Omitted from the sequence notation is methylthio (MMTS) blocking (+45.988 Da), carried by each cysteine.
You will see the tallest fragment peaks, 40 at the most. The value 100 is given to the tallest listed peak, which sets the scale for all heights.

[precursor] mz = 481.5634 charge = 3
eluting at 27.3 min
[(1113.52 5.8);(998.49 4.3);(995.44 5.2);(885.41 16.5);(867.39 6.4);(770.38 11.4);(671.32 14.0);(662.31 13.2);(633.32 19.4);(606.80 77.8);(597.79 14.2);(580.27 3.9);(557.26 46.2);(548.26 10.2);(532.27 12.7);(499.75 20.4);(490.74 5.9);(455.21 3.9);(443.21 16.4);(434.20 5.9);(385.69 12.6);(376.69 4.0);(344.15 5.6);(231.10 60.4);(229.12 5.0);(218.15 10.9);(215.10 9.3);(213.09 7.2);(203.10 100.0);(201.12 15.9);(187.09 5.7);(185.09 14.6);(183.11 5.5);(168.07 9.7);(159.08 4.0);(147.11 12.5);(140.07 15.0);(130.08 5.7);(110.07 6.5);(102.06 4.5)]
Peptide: TEVDIDHTGEQAK - 99%
Elemental formula: C59H95N17O25 | Error: -0.1 ppm | Bonds covered: 10 of 12 | Observed mass: 1441.668 Da
Identified fragments: 203.10 a2; 606.80 y11++; 231.10 b2; 557.26 y10++; 499.75 y9++; 633.32 y6; 885.41 y8; 443.21 y8++; 201.12 y2-NH3; 597.79 y11-H2O++; 671.32 y12++; 662.31 y12-H2O++; 532.27 y5; 385.69 y7++; 147.11 y1; 770.38 y7; 218.15 y2; 548.26 y10-H2O++; 215.10 int VD; 213.09 b2-H2O; 110.07 H immonium; 867.39 y8-H2O; 434.20 y8-H2O++; 490.74 y9-H2O++; 1113.52 y10; 344.15 int EVD; 229.12 int EV; 102.06 E immonium; 998.49 y9; 376.69 y7-H2O++

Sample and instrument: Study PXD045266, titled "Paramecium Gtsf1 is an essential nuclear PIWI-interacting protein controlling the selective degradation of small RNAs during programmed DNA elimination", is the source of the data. Material from Paramecium triaurelia was analysed. The sample: strain: 51; material: whole cells; time: about 1.5 h before onset of autogamy; extract: anti-FLAG immunoprecipitation. The proteins underwent trypsin digestion. Note that the instrument was LTQ Orbitrap Elite.